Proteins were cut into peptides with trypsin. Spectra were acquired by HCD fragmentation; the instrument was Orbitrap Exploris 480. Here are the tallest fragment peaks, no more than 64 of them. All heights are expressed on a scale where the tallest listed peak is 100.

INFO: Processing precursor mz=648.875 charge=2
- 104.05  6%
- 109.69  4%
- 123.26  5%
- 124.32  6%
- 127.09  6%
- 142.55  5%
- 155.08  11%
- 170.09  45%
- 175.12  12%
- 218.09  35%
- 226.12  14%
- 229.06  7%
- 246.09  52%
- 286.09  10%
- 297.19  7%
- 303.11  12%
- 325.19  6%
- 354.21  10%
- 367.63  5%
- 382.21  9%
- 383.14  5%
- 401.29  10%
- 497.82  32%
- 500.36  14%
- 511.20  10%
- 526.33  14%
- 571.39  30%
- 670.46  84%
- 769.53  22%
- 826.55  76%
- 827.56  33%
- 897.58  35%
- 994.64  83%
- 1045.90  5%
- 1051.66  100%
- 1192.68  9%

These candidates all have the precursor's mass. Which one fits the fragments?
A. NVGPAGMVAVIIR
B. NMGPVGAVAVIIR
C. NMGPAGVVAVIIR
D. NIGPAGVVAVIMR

Result: C, NMGPAGVVAVIIR. Per candidate, the matched b and y ions number 5 for A, 12 for B, 14 for C and 2 for D.

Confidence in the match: 0.99
Fragment annotation:
175.12	y1
401.29	y3
500.36	y4
571.39	y5
670.46	y6
769.53	y7
826.55	y8
897.58	y9
994.64	y10
497.82	y10 2+
1051.66	y11
526.33	y11 2+
246.09	b2
303.11	b3
229.06	b2-NH3
286.09	b3-NH3
383.14	b4-NH3
511.20	b6-NH3
218.09	a2
127.09	int(GP-CO)
155.08	int(GP)
226.12	int(GPA)
325.19	int(PAGV)
104.05	M immonium